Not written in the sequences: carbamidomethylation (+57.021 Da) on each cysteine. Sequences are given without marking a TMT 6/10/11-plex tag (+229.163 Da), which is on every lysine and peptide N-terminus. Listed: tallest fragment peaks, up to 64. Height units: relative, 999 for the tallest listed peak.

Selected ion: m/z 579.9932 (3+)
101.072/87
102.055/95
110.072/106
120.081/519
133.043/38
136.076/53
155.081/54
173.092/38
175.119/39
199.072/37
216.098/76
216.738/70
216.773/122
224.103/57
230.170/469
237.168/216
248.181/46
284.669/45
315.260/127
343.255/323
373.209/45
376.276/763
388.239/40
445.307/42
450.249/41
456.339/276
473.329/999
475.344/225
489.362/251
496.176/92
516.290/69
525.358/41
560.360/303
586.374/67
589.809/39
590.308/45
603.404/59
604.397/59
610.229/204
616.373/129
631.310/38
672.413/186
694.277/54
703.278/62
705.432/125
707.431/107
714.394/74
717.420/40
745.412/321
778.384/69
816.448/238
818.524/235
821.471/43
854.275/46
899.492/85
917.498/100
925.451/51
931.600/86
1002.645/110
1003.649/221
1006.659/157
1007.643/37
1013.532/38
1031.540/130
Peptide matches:
1. LICEATNFSPK | very strong, 99%
Modified residues: only the fixed ones
Formula: C72[13C]8H130N16[15N]2O22S
Calculated mass: 1736.9537 Da
Precursor error: +2.3 ppm
Intensity explained: 61%
Marked peaks: 102.06 immonium E, 120.08 immonium F, 133.04 immonium C(cam), 155.08 internal AT-H2O, 173.09 internal AT, 216.10 internal TN, 230.17 cleaved tag, 237.17 y_2 2+, 315.26 a_1, 343.26 b_1, 376.28 y_1, 456.34 b_2, 473.33 y_2, 560.36 y_3, 616.37 b_3, 707.43 y_4, 717.42 a_4, 745.41 b_4, 816.45 b_5, 821.47 y_5, 899.49 b_6-H2O, 917.50 b_6, 1013.53 b_7-H2O, 1031.54 b_7

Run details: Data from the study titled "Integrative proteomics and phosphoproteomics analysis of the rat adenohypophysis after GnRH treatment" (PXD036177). The sample derives from Rattus norvegicus. The sample: material: adenohypophysis; multiplexed conditions: negative control and GnRH (gonadorelin) treated. enzyme=trypsin. How were the spectra acquired? On Q Exactive HF, using HCD.